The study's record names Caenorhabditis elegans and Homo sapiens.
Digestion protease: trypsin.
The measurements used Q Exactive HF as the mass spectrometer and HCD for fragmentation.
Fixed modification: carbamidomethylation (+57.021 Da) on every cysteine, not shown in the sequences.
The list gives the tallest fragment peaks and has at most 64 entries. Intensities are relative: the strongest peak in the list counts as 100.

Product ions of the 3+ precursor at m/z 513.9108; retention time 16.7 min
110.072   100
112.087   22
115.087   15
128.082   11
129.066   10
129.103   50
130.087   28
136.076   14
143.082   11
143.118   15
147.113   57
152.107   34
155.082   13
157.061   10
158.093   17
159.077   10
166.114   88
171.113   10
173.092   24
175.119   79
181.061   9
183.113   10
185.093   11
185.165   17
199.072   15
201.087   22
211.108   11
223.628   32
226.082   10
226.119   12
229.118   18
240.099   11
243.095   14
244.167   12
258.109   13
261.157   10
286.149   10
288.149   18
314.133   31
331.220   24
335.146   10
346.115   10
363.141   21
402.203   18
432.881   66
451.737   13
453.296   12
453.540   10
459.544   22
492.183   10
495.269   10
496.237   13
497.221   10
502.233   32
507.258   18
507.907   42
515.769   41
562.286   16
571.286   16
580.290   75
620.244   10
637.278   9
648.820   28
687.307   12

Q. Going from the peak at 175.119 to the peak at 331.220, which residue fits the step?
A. Subtraction gives 156.101, which matches the residue mass of arginine (R) (156.101).

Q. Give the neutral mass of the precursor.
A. 1538.711 Da, found by subtracting 1.00728 from the m/z and multiplying the difference by 3.

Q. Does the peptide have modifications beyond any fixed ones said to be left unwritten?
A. Modifications to report: none.

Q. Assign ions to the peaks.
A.
- y1 +R, 175.119
- y2 +R, 331.220
- y2++, 166.114
- y3++ +D, 223.628
- y4++ +E, 288.149
- y6++ +VE, 402.203
- y7++ +V, 451.737
- y8++ +Q, 515.769
- y9++ +E, 580.290
- y10++ +H, 648.820
- y10+++, 432.881
- y1-NH3, 158.093
- y5-NH3, 687.307
- y8-NH3++, 507.258
- y9-H2O++, 571.286
- b2-H2O, 226.082
- b3-H2O, 363.141
- b4-H2O, 492.183
- b5-H2O, 620.244
- p-H2O+++, 507.907
- int(VE-H2O), 211.108
- int(VE), 229.118
- int(EQ-H2O), 240.099
- int(EQ), 258.109
- immonium H, 110.072
- immonium R-NH3, 112.087

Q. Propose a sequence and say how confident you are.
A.
* ENHEQVVEEDRR (0.99)